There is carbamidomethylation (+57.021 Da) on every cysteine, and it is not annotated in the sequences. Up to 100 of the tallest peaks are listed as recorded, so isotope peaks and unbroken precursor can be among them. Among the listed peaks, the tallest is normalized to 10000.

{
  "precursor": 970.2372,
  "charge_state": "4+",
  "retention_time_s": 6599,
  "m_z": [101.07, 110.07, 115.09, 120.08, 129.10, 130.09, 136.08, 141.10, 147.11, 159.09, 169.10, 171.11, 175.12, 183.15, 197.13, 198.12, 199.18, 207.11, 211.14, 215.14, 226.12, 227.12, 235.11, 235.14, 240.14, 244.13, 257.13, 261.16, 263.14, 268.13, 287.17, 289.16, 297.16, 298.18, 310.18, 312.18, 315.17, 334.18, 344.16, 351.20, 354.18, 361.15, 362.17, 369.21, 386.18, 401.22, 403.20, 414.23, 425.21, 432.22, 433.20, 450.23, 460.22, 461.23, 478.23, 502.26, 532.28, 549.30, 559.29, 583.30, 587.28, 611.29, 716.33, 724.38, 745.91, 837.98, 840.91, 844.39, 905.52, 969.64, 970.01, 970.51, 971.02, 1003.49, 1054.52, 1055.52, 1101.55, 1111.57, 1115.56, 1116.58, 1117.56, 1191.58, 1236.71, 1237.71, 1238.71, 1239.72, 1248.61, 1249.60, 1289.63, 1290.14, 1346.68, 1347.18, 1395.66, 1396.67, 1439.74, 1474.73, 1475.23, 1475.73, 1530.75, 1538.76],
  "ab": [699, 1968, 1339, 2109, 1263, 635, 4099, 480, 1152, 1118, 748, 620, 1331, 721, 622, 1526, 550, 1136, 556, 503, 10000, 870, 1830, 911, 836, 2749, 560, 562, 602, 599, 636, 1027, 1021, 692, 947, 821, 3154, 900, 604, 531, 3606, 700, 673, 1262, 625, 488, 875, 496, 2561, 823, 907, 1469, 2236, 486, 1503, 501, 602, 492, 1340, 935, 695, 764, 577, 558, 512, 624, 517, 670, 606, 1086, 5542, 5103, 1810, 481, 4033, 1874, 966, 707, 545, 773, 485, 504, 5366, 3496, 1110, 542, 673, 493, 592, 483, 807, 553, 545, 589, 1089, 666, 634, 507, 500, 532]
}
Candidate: GSVAYVPQQAWIQNDSLRENILFGHPLQENYYK [99%]
PTMs: none; Precursor error: -0.7 ppm; Bonds covered: 15 of 32; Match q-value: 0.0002; From protein: Multidrug resistance-associated protein 1 (Abcc1, O35379); Protein positions: 706-738; Species: Mus musculus; Measured neutral mass: 3876.920 Da
Fragment matches:
mz,ion
147.11,y(1)+
310.18,y(2)+
587.28,y(4)+
716.33,y(5)+
844.39,y(6)+
1054.52,y(8)+
1191.58,y(9)+
1248.61,y(10)+
1395.66,y(11)+
1289.63,y(21)++
1474.73,y(24)++
1538.76,y(25)++
244.13,b(3)+
315.17,b(4)+
478.23,b(5)+
129.10,y(1)-H2O+
130.09,y(1)-NH3+
226.12,b(3)-H2O+
297.16,b(4)-H2O+
460.22,b(5)-H2O+
559.29,b(6)-H2O+
287.17,a(4)+
450.23,a(5)+
171.11,VA internal
183.15,PL-CO internal
197.13,VP internal
207.11,AY-CO internal
211.14,PL internal
235.11,AY internal
235.14,YV-CO internal
257.13,QQ internal
261.16,LF internal
263.14,YV internal
334.18,VAY internal
354.18,PQQ internal
386.18,QAW internal
425.21,PQQA internal
611.29,PQQAW internal
724.38,PQQAWI internal
101.07,imm. Q
110.07,imm. H
120.08,imm. F
136.08,imm. Y
159.09,imm. W
227.12,b(3)-H2O+ isotope
1055.52,y(8)+ isotope
1290.14,y(21)++ isotope
1396.67,y(11)+ isotope
1475.23,y(24)++ isotope
1475.73,y(24)++ 2nd isotope

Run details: Species listed for the study: Homo sapiens and Mus musculus. Experimental condition: strain: Pan02 (pancreatic cancer cell line); material: exosomes from cell culture supernatant; extract: sequential ultracentrifugation, tryptic digest. Digest: trypsin. Tandem mass spectra were obtained by HCD.